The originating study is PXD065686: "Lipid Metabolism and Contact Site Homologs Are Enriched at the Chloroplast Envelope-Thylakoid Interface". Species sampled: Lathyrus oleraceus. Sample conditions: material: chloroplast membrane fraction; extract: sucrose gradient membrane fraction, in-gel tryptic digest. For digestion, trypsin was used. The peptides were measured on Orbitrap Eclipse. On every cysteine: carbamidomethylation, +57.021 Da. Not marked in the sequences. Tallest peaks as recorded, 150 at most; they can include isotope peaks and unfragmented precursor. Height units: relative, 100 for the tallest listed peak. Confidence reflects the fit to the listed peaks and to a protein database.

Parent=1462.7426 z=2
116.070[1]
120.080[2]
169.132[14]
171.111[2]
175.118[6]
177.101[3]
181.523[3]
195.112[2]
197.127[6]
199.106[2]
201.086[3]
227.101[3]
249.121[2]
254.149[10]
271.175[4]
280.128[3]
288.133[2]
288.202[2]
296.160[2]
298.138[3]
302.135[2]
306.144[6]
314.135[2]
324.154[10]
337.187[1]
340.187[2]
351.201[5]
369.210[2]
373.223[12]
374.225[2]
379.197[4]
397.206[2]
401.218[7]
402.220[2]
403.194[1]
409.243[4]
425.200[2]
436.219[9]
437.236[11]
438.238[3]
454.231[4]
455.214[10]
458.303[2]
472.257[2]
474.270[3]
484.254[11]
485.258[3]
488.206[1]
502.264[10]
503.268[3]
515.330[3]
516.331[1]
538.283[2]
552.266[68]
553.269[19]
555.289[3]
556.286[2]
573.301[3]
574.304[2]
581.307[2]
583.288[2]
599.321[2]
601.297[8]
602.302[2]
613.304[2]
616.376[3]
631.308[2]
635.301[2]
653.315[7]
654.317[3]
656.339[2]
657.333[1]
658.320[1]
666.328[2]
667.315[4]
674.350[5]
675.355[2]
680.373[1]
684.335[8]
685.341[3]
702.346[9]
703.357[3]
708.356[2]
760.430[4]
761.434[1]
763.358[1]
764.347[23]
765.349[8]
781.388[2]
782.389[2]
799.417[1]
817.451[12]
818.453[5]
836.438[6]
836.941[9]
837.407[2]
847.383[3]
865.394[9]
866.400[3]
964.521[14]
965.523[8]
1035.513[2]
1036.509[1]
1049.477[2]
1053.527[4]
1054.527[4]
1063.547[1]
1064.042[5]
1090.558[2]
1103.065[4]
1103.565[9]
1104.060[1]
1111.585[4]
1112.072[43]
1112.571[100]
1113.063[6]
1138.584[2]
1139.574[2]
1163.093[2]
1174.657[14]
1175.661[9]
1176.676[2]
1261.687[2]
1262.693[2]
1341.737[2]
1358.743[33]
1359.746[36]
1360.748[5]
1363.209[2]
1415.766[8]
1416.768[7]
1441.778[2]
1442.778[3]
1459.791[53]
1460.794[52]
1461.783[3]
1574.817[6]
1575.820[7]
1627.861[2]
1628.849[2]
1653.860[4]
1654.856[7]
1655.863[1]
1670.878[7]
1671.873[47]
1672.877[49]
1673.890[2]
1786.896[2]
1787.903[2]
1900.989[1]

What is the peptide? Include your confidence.
EAPVGFTPPELDPN(deam)TPSPIFGGSTGGLLR - confident, 99%

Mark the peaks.
120.080	imm. F
169.132	internal PV-CO
171.111	internal GL
175.118	y1
195.112	internal PP
197.127	internal PV
199.106	internal TP
201.086	b2
227.101	internal PE
249.121	internal FT
254.149	internal PVG
271.175	y2-NH3
280.128	b3-H2O
288.133	internal GFT-H2O
288.202	y2
296.160	internal TPP
298.138	b3
306.144	internal GFT
314.135	internal PN(deam)T
324.154	internal PPE
340.187	internal PEL
369.210	a4
379.197	b4-H2O
397.206	b4
401.218	internal PVGF
402.220	internal PVGF M+1
403.194	internal GFTP
425.200	internal TPPE
436.219	b5-H2O
437.236	internal PPEL
438.238	internal PPEL M+1
454.231	b5
455.214	internal PELD
458.303	y4
472.257	internal PIFGG
502.264	internal PVGFT
503.268	internal PVGFT M+1
515.330	y5
516.331	y5 M+1
552.266	internal PPELD
553.269	internal PPELD M+1
573.301	a6
574.304	a6 M+1
583.288	b6-H2O
599.321	internal PVGFTP
601.297	b6
602.302	b6 M+1
616.376	y6
674.350	a7
675.355	a7 M+1
684.335	b7-H2O
685.341	b7-H2O M+1
702.346	b7
760.430	y8
761.434	y8 M+1
781.388	b8-H2O
782.389	b8-H2O M+1
817.451	y9
818.453	y9 M+1
836.438	y17^2
836.941	y17^2 M+1
964.521	y10
965.523	y10 M+1
1063.547	y21^2
1103.065	y22-H2O^2
1103.565	y22-NH3^2
1104.060	y22-NH3^2 M+1
1112.072	y22^2
1112.571	y22^2 M+1
1113.063	y22^2 M+2
1138.584	b11
1174.657	y12
1175.661	y12 M+1
1261.687	y13
1262.693	y13 M+1
1358.743	y14
1359.746	y14 M+1
1360.748	y14 M+2
1441.778	y15-H2O
1442.778	y15-H2O M+1
1459.791	y15
1460.794	y15 M+1
1574.817	y16
1575.820	y16 M+1
1653.860	y17-H2O
1654.856	y17-NH3
1655.863	y17-NH3 M+1
1671.873	y17
1672.877	y17 M+1
1673.890	y17 M+2
1786.896	y18
1787.903	y18 M+1

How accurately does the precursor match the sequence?
The calculated m/z equals 1462.7375; accordingly, the error equals +3.5 ppm.